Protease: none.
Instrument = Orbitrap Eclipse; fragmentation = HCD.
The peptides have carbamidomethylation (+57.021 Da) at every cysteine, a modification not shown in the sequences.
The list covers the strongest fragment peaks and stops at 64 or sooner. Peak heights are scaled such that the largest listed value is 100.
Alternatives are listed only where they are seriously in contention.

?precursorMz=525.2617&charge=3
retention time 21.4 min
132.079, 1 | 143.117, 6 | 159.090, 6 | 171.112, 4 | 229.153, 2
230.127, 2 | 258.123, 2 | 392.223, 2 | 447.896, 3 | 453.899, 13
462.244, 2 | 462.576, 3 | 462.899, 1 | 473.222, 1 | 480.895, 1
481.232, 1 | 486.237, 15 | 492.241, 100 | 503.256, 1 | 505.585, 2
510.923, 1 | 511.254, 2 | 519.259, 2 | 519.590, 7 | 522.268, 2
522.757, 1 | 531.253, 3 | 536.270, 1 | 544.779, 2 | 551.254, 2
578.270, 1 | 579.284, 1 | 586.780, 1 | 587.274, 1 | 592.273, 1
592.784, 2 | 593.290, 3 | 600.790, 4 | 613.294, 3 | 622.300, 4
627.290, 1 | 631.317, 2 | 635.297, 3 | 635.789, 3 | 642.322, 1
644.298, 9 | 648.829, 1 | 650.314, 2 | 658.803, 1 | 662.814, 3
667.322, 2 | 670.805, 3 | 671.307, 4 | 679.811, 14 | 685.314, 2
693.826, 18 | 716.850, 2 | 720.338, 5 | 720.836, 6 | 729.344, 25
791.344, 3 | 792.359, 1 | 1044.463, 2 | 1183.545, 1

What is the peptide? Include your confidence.
VAWRNRCQNRDV - high, 99%

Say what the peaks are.
503.256 = y(4), 631.317 = y(5), 791.344 = y(6), 531.253 = y(8)++, 492.241 = y(11)+++, 171.112 = b(2), 392.223 = b(6)++, 536.270 = b(8)++, 593.290 = b(9)++, 486.237 = y(4)-NH3, 613.294 = y(5)-H2O, 1044.463 = y(8)-NH3, 600.790 = y(9)-NH3++, 693.826 = y(10)-NH3++, 729.344 = y(11)-NH3++, 662.814 = b(10)-NH3++, 720.338 = b(11)-NH3++, 143.117 = a(2), 519.259 = p-H2O+++, 519.590 = p-NH3+++, 159.090 = imm W, 720.836 = b(11)-NH3++ iso1